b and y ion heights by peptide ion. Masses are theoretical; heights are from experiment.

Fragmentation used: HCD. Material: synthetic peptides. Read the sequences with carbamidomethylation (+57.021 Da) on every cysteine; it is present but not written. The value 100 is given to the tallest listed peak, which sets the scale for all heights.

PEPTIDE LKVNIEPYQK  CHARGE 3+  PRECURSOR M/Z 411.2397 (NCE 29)
BEGIN PEAKS
147.113	5 [y1]
242.186	7 [b2]
268.147	17 [y4²⁺]
275.171	21 [y2]
284.694	2 [b5²⁺]
341.255	4 [b3]
438.235	12 [y3]
455.298	24 [b4]
535.287	100 [y4]
559.814	3 [y9²⁺]
568.382	23 [b5]
664.330	4 [y5]
END PEAKS

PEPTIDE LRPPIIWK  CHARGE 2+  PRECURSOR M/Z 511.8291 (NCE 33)
BEGIN PEAKS
147.113	37 [y1]
232.653	2 [b4²⁺]
270.192	18 [b2]
333.192	40 [y2]
345.737	1 [b6²⁺]
367.245	2 [b3]
377.237	3 [y6²⁺]
438.776	3 [b7²⁺]
446.276	7 [y3]
455.287	2 [y7²⁺]
577.382	47 [b5]
656.413	2 [y5]
690.466	100 [b6]
753.466	25 [y6]
876.545	28 [b7]
END PEAKS

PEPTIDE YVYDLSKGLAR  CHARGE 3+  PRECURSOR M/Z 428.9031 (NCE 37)
BEGIN PEAKS
175.119	37 [y1]
246.156	6 [y2]
263.139	9 [b2]
272.682	6 [y5²⁺]
316.198	15 [y6²⁺]
359.240	6 [y3]
372.740	16 [y7²⁺]
416.262	88 [y4]
430.253	15 [y8²⁺]
511.785	12 [y9²⁺]
544.357	40 [y5]
561.319	2 [y10²⁺]
631.389	100 [y6]
744.473	44 [y7]
859.500	51 [y8]
1022.563	9 [y9]
END PEAKS

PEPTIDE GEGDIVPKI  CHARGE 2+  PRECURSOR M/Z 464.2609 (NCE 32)
BEGIN PEAKS
132.102	3 [y1]
187.071	33 [b2]
244.093	6 [b3]
260.197	16 [y2]
357.250	100 [y3]
359.120	8 [b4]
456.318	17 [y4]
472.204	2 [b5]
569.402	5 [y5]
684.429	2 [y6]
741.451	15 [y7]
END PEAKS

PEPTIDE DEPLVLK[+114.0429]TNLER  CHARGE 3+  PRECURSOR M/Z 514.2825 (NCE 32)
BEGIN PEAKS
175.119	31 [y1]
209.126	1 [y3²⁺]
245.077	58 [b2]
266.148	1 [y4²⁺]
304.162	28 [y2]
316.672	2 [y5²⁺]
342.130	16 [b3]
417.246	36 [y3]
437.741	24 [y6²⁺]
455.214	8 [b4]
494.283	39 [y7²⁺]
531.289	47 [y4]
543.817	23 [y8²⁺]
554.282	5 [b5]
600.359	8 [y9²⁺]
632.336	100 [y5]
648.885	75 [y10²⁺]
874.474	51 [y6]
987.558	61 [y7]
1086.627	46 [y8]
1199.711	9 [y9]
END PEAKS

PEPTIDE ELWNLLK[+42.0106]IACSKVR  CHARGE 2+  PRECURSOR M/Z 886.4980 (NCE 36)
BEGIN PEAKS
175.119	18 [y1]
274.187	3 [y2]
489.314	9 [y4]
543.256	14 [b4]
649.345	19 [y5]
656.340	11 [b5]
720.382	64 [y6]
833.466	74 [y7]
1003.572	100 [y8]
1116.656	97 [y9]
1229.740	38 [y10]
1343.783	41 [y11]
END PEAKS

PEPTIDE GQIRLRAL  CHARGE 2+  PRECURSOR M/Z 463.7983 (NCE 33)
BEGIN PEAKS
132.102	27 [y1]
186.087	100 [b2]
203.139	20 [y2]
299.171	7 [b3]
359.240	27 [y3]
362.732	67 [b6²⁺]
371.258	7 [y6²⁺]
398.251	7 [b7²⁺]
472.324	60 [y4]
END PEAKS

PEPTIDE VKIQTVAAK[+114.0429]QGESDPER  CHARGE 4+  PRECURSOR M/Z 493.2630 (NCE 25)
BEGIN PEAKS
175.119	5 [y1]
201.111	9 [y3²⁺]
228.171	3 [b2]
285.684	10 [b5²⁺]
304.162	2 [y2]
335.218	6 [b6²⁺]
401.214	59 [y3]
459.202	2 [y8²⁺]
467.564	2 [y12³⁺]
469.313	4 [b4]
516.241	9 [y4]
570.361	29 [b5]
580.271	32 [y9²⁺]
603.273	24 [y5]
615.789	32 [y10²⁺]
624.325	7 [y16³⁺]
651.308	100 [y11²⁺]
669.429	9 [b6]
700.842	9 [y12²⁺]
732.316	3 [y6]
740.466	6 [b7]
751.366	4 [y13²⁺]
789.337	25 [y7]
917.396	21 [y8]
END PEAKS

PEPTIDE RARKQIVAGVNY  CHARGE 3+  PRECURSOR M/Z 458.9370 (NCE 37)
BEGIN PEAKS
182.081	20 [y1]
296.124	4 [y2]
320.704	4 [b5²⁺]
377.246	5 [b6²⁺]
384.247	2 [b3]
426.780	9 [b7²⁺]
462.299	9 [b8²⁺]
490.809	100 [b9²⁺]
540.343	19 [b10²⁺]
597.365	22 [b11²⁺]
980.611	3 [b9]
END PEAKS

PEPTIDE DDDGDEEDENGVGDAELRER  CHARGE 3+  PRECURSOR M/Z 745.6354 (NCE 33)
BEGIN PEAKS
175.119	27 [y1]
231.061	56 [b2]
346.088	21 [b3]
387.217	38 [y6²⁺]
473.241	34 [y8²⁺]
518.137	6 [b5]
522.775	7 [y9²⁺]
551.286	44 [y10²⁺]
573.347	7 [y4]
608.307	38 [y11²⁺]
672.829	88 [y12²⁺]
730.342	86 [y13²⁺]
773.426	33 [y6]
794.864	95 [y14²⁺]
859.385	93 [y15²⁺]
916.898	41 [y16²⁺]
945.409	100 [y17²⁺]
1002.922	37 [y18²⁺]
END PEAKS

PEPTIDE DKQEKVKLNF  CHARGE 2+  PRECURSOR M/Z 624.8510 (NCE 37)
BEGIN PEAKS
166.086	97 [y1]
244.129	100 [b2]
280.129	77 [y2]
372.188	80 [b3]
393.213	13 [y3]
428.748	18 [b7²⁺]
485.290	60 [b8²⁺]
501.230	33 [b4]
503.290	10 [y8²⁺]
521.308	93 [y4]
542.311	30 [b9²⁺]
567.338	28 [y9²⁺]
620.377	37 [y5]
629.325	28 [b5]
728.394	42 [b6]
748.472	35 [y6]
856.489	17 [b7]
877.514	40 [y7]
969.573	30 [b8]
1005.573	22 [y8]
END PEAKS

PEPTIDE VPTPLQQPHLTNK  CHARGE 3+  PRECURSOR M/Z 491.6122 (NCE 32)
BEGIN PEAKS
147.113	6 [y1]
197.128	12 [b2]
261.156	5 [y2]
298.176	5 [b3]
355.203	3 [y6²⁺]
362.203	9 [y3]
475.287	5 [y4]
483.262	6 [y8²⁺]
539.804	10 [y9²⁺]
588.330	100 [y10²⁺]
612.346	3 [y5]
638.854	23 [y11²⁺]
687.380	4 [y12²⁺]
709.399	27 [y6]
837.458	6 [y7]
965.516	10 [y8]
1078.600	4 [y9]
1175.653	5 [y10]
END PEAKS